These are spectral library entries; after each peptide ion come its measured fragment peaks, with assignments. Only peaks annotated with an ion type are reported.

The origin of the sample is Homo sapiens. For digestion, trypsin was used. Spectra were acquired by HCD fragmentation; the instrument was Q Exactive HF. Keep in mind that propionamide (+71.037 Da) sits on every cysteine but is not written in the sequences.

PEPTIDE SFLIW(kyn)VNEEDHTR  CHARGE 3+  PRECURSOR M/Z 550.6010
120.080 21 immonium F
175.118 9 y(1)
199.179 24 int LI-CO
207.112 100 a(2)
227.174 10 int LI
233.163 4 int FL-CO
235.106 44 b(2)
261.158 2 int FL
262.153 10 int W(kyn)V-CO
276.165 7 y(2)
290.148 4 int W(kyn)V
304.164 12 int IW(kyn)
348.190 13 b(3)
384.667 2 y(6)-H2O++
413.223 23 y(3)
417.249 3 int LIW(kyn)
450.690 7 y(7)++
500.225 5 y(8)++
528.248 11 y(4)
586.749 8 y(9)-NH3++
595.262 5 y(9)++
651.804 5 y(10)++
657.289 14 y(5)
768.325 2 y(6)-H2O
786.331 14 y(6)
882.370 2 y(7)-H2O
883.352 10 y(7)-NH3
900.375 51 y(7)
982.420 4 y(8)-NH3
999.442 40 y(8)
1172.491 4 y(9)-NH3
1189.515 11 y(9)
ID confidence: 90%